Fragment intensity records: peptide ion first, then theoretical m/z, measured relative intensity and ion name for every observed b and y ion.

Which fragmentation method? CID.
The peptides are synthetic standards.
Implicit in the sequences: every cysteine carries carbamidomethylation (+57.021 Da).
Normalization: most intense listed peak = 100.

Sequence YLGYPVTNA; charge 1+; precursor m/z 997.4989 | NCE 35
• m/z: 908.451 Int.: 27 b(8)
• m/z: 834.436 Int.: 1 y(8)
• m/z: 794.408 Int.: 15 b(7)
• m/z: 721.352 Int.: 14 y(7)
• m/z: 693.361 Int.: 27 b(6)
• m/z: 664.330 Int.: 9 y(6)
• m/z: 594.292 Int.: 3 b(5)
• m/z: 501.267 Int.: 100 y(5)
• m/z: 497.239 Int.: 3 b(4)
• m/z: 404.214 Int.: 1 y(4)
• m/z: 334.176 Int.: 1 b(3)
• m/z: 305.146 Int.: 2 y(3)

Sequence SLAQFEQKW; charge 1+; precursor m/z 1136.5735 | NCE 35
• m/z: 1049.542 Int.: 2 y(8)
• m/z: 936.457 Int.: 54 y(7)
• m/z: 932.484 Int.: 100 b(8)
• m/z: 865.420 Int.: 17 y(6)
• m/z: 804.389 Int.: 79 b(7)
• m/z: 737.362 Int.: 38 y(5)
• m/z: 676.330 Int.: 57 b(6)
• m/z: 590.293 Int.: 15 y(4)
• m/z: 547.287 Int.: 29 b(5)
• m/z: 461.251 Int.: 14 y(3)
• m/z: 400.219 Int.: 7 b(4)
• m/z: 333.192 Int.: 4 y(2)

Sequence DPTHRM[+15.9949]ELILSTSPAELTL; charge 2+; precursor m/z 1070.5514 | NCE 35
• m/z: 1907.953 Int.: 1 b(17)
• m/z: 1826.968 Int.: 1 y(16)
• m/z: 1794.869 Int.: 1 b(16)
• m/z: 1689.909 Int.: 3 y(15)
• m/z: 1665.827 Int.: 1 b(15)
• m/z: 1594.789 Int.: 1 b(14)
• m/z: 1533.808 Int.: 1 y(14)
• m/z: 1497.737 Int.: 18 b(13)
• m/z: 1410.705 Int.: 10 b(12)
• m/z: 1386.773 Int.: 1 y(13)
• m/z: 1309.657 Int.: 8 b(11)
• m/z: 1257.730 Int.: 2 y(12)
• m/z: 1222.625 Int.: 37 b(10)
• m/z: 1144.646 Int.: 5 y(11)
• m/z: 1109.541 Int.: 29 b(9)
• m/z: 1031.562 Int.: 20 y(10)
• m/z: 1013.038 Int.: 100 y(18)^2
• m/z: 1005.004 Int.: 47 b(18)^2
• m/z: 996.457 Int.: 23 b(8)
• m/z: 964.512 Int.: 14 y(17)^2
• m/z: 954.480 Int.: 65 b(17)^2
• m/z: 918.478 Int.: 12 y(9)
• m/z: 913.988 Int.: 12 y(16)^2
• m/z: 897.938 Int.: 45 b(16)^2
• m/z: 883.373 Int.: 9 b(7)
• m/z: 845.458 Int.: 1 y(15)^2
• m/z: 833.417 Int.: 10 b(15)^2
• m/z: 831.446 Int.: 5 y(8)
• m/z: 797.898 Int.: 3 b(14)^2
• m/z: 754.330 Int.: 2 b(6)
• m/z: 749.372 Int.: 2 b(13)^2
• m/z: 730.398 Int.: 11 y(7)
• m/z: 705.856 Int.: 2 b(12)^2
• m/z: 655.332 Int.: 2 b(11)^2
• m/z: 643.366 Int.: 25 y(6)
• m/z: 611.816 Int.: 3 b(10)^2
• m/z: 607.295 Int.: 3 b(5)
• m/z: 555.274 Int.: 3 b(9)^2
• m/z: 546.313 Int.: 1 y(5)
• m/z: 475.276 Int.: 1 y(4)
• m/z: 451.194 Int.: 2 b(4)
• m/z: 346.234 Int.: 1 y(3)
• m/z: 314.135 Int.: 1 b(3)

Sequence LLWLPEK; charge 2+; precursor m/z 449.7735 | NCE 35
• m/z: 785.456 Int.: 3 y(6)
• m/z: 752.434 Int.: 1 b(6)
• m/z: 672.372 Int.: 100 y(5)
• m/z: 623.392 Int.: 1 b(5)
• m/z: 526.339 Int.: 4 b(4)
• m/z: 486.292 Int.: 7 y(4)
• m/z: 413.255 Int.: 5 b(3)
• m/z: 393.231 Int.: 1 y(6)^2
• m/z: 373.208 Int.: 6 y(3)
• m/z: 336.689 Int.: 2 y(5)^2
• m/z: 276.155 Int.: 1 y(2)
• m/z: 243.650 Int.: 1 y(4)^2
• m/z: 227.175 Int.: 31 b(2)
• m/z: 147.113 Int.: 1 y(1)

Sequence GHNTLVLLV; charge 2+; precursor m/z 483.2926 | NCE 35
• m/z: 848.499 Int.: 2 b(8)
• m/z: 735.415 Int.: 10 b(7)
• m/z: 657.455 Int.: 1 y(6)
• m/z: 622.331 Int.: 5 b(6)
• m/z: 443.323 Int.: 1 y(4)
• m/z: 424.753 Int.: 100 b(8)^2
• m/z: 410.178 Int.: 1 b(4)
• m/z: 368.211 Int.: 38 b(7)^2
• m/z: 344.254 Int.: 1 y(3)
• m/z: 311.669 Int.: 3 b(6)^2
• m/z: 309.131 Int.: 1 b(3)
• m/z: 262.135 Int.: 1 b(5)^2
• m/z: 231.170 Int.: 3 y(2)
• m/z: 195.088 Int.: 1 b(2)

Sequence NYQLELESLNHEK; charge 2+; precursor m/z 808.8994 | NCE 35
• m/z: 1502.749 Int.: 1 y(12)
• m/z: 1470.686 Int.: 11 b(12)
• m/z: 1341.643 Int.: 12 b(11)
• m/z: 1339.685 Int.: 25 y(11)
• m/z: 1211.627 Int.: 79 y(10)
• m/z: 1204.584 Int.: 5 b(10)
• m/z: 1098.543 Int.: 100 y(9)
• m/z: 1090.542 Int.: 6 b(9)
• m/z: 977.457 Int.: 5 b(8)
• m/z: 969.500 Int.: 97 y(8)
• m/z: 890.425 Int.: 15 b(7)
• m/z: 856.416 Int.: 84 y(7)
• m/z: 761.383 Int.: 16 b(6)
• m/z: 751.878 Int.: 18 y(12)^2
• m/z: 735.847 Int.: 6 b(12)^2
• m/z: 727.373 Int.: 94 y(6)
• m/z: 671.325 Int.: 1 b(11)^2
• m/z: 670.346 Int.: 43 y(11)^2
• m/z: 648.299 Int.: 22 b(5)
• m/z: 640.341 Int.: 16 y(5)
• m/z: 606.317 Int.: 2 y(10)^2
• m/z: 549.775 Int.: 4 y(9)^2
• m/z: 527.257 Int.: 36 y(4)
• m/z: 519.256 Int.: 23 b(4)
• m/z: 485.254 Int.: 5 y(8)^2
• m/z: 413.214 Int.: 14 y(3)
• m/z: 406.172 Int.: 55 b(3)
• m/z: 364.190 Int.: 3 y(6)^2
• m/z: 278.114 Int.: 8 b(2)
• m/z: 276.155 Int.: 9 y(2)

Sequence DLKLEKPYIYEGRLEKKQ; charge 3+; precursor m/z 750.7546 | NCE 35
• m/z: 1847.990 Int.: 1 b(15)
• m/z: 1523.822 Int.: 1 y(12)
• m/z: 1449.762 Int.: 1 b(12)
• m/z: 1426.769 Int.: 1 y(11)
• m/z: 1392.741 Int.: 3 b(11)
• m/z: 1263.706 Int.: 2 y(10)
• m/z: 1263.698 Int.: 2 b(10)
• m/z: 1150.621 Int.: 6 y(9)
• m/z: 1100.635 Int.: 2 b(9)
• m/z: 1068.115 Int.: 1 y(17)^2
• m/z: 1052.594 Int.: 100 b(17)^2
• m/z: 1011.573 Int.: 12 y(16)^2
• m/z: 988.546 Int.: 48 b(16)^2
• m/z: 987.558 Int.: 7 y(8)
• m/z: 987.551 Int.: 7 b(8)
• m/z: 947.525 Int.: 84 y(15)^2
• m/z: 924.499 Int.: 26 b(15)^2
• m/z: 890.983 Int.: 60 y(14)^2
• m/z: 859.977 Int.: 4 b(14)^2
• m/z: 858.516 Int.: 5 y(7)
• m/z: 826.462 Int.: 36 y(13)^2
• m/z: 824.488 Int.: 2 b(7)
• m/z: 803.435 Int.: 3 b(13)^2
• m/z: 801.494 Int.: 1 y(6)
• m/z: 762.414 Int.: 27 y(12)^2
• m/z: 727.435 Int.: 11 b(6)
• m/z: 725.385 Int.: 1 b(12)^2
• m/z: 713.888 Int.: 24 y(11)^2
• m/z: 645.393 Int.: 3 y(5)
• m/z: 632.356 Int.: 8 y(10)^2
• m/z: 632.353 Int.: 8 b(10)^2
• m/z: 599.340 Int.: 12 b(5)
• m/z: 575.814 Int.: 2 y(9)^2
• m/z: 532.309 Int.: 1 y(4)
• m/z: 494.283 Int.: 1 y(8)^2
• m/z: 494.279 Int.: 1 b(8)^2
• m/z: 470.297 Int.: 14 b(4)
• m/z: 429.761 Int.: 9 y(7)^2
• m/z: 412.747 Int.: 1 b(7)^2
• m/z: 403.266 Int.: 7 y(3)
• m/z: 401.251 Int.: 1 y(6)^2
• m/z: 364.221 Int.: 1 b(6)^2
• m/z: 357.213 Int.: 4 b(3)
• m/z: 323.200 Int.: 2 y(5)^2
• m/z: 300.174 Int.: 1 b(5)^2
• m/z: 275.171 Int.: 6 y(2)
• m/z: 266.658 Int.: 1 y(4)^2
• m/z: 235.652 Int.: 1 b(4)^2
• m/z: 229.118 Int.: 1 b(2)

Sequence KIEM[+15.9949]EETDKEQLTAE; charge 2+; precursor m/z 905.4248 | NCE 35
• m/z: 1681.747 Int.: 3 y(14)
• m/z: 1662.789 Int.: 1 b(14)
• m/z: 1591.752 Int.: 1 b(13)
• m/z: 1568.663 Int.: 7 y(13)
• m/z: 1490.704 Int.: 8 b(12)
• m/z: 1439.621 Int.: 7 y(12)
• m/z: 1377.620 Int.: 15 b(11)
• m/z: 1292.585 Int.: 9 y(11)
• m/z: 1249.562 Int.: 15 b(10)
• m/z: 1163.543 Int.: 10 y(10)
• m/z: 1120.519 Int.: 21 b(9)
• m/z: 1034.500 Int.: 14 y(9)
• m/z: 992.424 Int.: 57 b(8)
• m/z: 933.452 Int.: 9 y(8)
• m/z: 877.397 Int.: 16 b(7)
• m/z: 841.377 Int.: 15 y(14)^2
• m/z: 831.898 Int.: 100 b(14)^2
• m/z: 818.425 Int.: 36 y(7)
• m/z: 796.380 Int.: 56 b(13)^2
• m/z: 784.835 Int.: 1 y(13)^2
• m/z: 776.349 Int.: 27 b(6)
• m/z: 745.856 Int.: 39 b(12)^2
• m/z: 690.330 Int.: 6 y(6)
• m/z: 689.314 Int.: 14 b(11)^2
• m/z: 647.307 Int.: 9 b(5)
• m/z: 646.796 Int.: 1 y(11)^2
• m/z: 625.284 Int.: 8 b(10)^2
• m/z: 582.275 Int.: 2 y(10)^2
• m/z: 561.288 Int.: 6 y(5)
• m/z: 560.763 Int.: 1 b(9)^2
• m/z: 518.264 Int.: 4 b(4)
• m/z: 467.230 Int.: 1 y(8)^2
• m/z: 439.202 Int.: 1 b(7)^2
• m/z: 433.229 Int.: 4 y(4)
• m/z: 371.229 Int.: 9 b(3)
• m/z: 320.145 Int.: 3 y(3)